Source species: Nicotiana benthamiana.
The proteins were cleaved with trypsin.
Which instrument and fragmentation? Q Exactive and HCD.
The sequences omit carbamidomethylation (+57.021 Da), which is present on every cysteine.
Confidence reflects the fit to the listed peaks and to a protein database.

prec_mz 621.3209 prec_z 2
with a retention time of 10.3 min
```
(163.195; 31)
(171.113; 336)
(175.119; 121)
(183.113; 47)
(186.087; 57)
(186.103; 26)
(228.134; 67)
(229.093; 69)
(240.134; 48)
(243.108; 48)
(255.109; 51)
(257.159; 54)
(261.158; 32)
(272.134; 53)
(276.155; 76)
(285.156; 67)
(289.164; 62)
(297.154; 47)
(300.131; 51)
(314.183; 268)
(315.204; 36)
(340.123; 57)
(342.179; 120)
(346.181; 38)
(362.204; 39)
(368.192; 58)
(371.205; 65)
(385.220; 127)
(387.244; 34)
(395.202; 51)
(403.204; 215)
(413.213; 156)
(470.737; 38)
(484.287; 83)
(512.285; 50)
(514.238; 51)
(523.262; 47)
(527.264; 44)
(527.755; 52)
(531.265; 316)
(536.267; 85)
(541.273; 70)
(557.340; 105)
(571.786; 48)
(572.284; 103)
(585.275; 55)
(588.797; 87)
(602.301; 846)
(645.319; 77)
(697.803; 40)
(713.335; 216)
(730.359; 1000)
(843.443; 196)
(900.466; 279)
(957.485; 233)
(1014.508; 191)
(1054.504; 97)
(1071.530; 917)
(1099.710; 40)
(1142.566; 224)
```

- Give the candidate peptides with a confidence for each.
  VAGGGGLQAQNNR
Assignment confidence: confident

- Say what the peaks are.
  175.119 y1 +R | 289.164 y2 +N | 403.204 y3 +N | 531.265 y4 +Q | 602.301 y5 +A | 730.359 y6 +Q | 843.443 y7 +L | 900.466 y8 +G | 957.485 y9 +G | 1014.508 y10 +G | 1071.530 y11 +G | 536.267 y11++ | 1142.566 y12 +A | 571.786 y12++ | 171.113 b2 +VA | 228.134 b3 +G | 285.156 b4 +G | 342.179 b5 +G | 512.285 b7 +GL | 272.134 y2-NH3 | 514.238 y4-NH3 | 585.275 y5-NH3 | 713.335 y6-NH3 | 470.737 y9-NH3++ | 1054.504 y11-NH3 | 527.755 y11-NH3++ | 257.159 a4 | 314.183 a5 | 484.287 a7 | 186.087 int AGG | 229.093 int NN | 243.108 int QN

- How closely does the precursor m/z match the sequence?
  Since the calculated m/z is 621.3209, the error works out to 0.0 ppm.

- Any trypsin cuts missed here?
  No.